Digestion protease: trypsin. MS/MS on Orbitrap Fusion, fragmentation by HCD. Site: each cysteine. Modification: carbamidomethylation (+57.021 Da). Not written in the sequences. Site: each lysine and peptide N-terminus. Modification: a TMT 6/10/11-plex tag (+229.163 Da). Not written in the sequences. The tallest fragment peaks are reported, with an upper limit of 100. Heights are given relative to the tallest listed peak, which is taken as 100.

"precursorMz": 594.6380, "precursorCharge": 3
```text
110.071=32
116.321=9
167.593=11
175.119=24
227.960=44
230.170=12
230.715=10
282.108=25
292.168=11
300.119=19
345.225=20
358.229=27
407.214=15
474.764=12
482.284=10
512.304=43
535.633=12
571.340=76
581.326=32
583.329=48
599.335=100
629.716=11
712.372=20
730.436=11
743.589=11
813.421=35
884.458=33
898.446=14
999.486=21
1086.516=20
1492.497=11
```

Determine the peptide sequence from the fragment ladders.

From precursor m/z 594.6380 and charge 3+, the neutral mass comes to 1780.892 Da.

With water plus a proton (19.018) as the starting point, the y ladder from the C-terminus reads:
y1 175.119: +156.101 = R
y3 345.225: +170.106 = a mass that would fit A + V, or G + L/I
y4 482.284: +137.059 = H
y5 583.329: +101.045 = T
y6 712.372: +129.043 = E
y7 813.421: +101.049 = T
y8 884.458: +71.037 = A
y9 999.486: +115.028 = D
y10 1086.516: +87.030 = S
Taking the last y ion from MH+ leaves 695.38 = a gap that this step does not resolve

b ladder (N-terminus first), start = proton (1.007):
b ion 358.229: +357.222 = a mass that would fit Q, or A + G, after taking off the terminal +229.16
b ion 512.304: +154.075 = a mass that would fit G + P
b ion 599.335: +87.031 = S
b ion 898.446: +299.111 = a gap that this step does not resolve

Joining the ladders at b 599.335 and y 1086.516: 97.06 = P

These steps get as far as [357.222 Da][154.075 Da]SPSDATETH[170.106 Da]R, leaving the gaps open.

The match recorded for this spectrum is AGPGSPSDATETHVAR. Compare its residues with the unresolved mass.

The gap of 357.222 is (+229.16)-AG, calculated 357.222.
The gap of 154.075 is PG, calculated 154.074.
The gap of 170.106 is VA, calculated 170.106.
Its calculated mass is 1780.891 Da, and the precursor gives 1780.892.

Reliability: 99%
Ion assignments:
b5	599.335
a5	571.340
y5	583.329
b4	512.304
y7	813.421
y8	884.458
imm. H	110.071
b5-H2O	581.326
b2	358.229
int(PSD-H2O)	282.108
y1	175.119
y9	999.486
y6	712.372
y10	1086.516
y3	345.225
int(PSD)	300.119
y7^2	407.214
b8	898.446
tag ion	230.170
y5^2	292.168
y4	482.284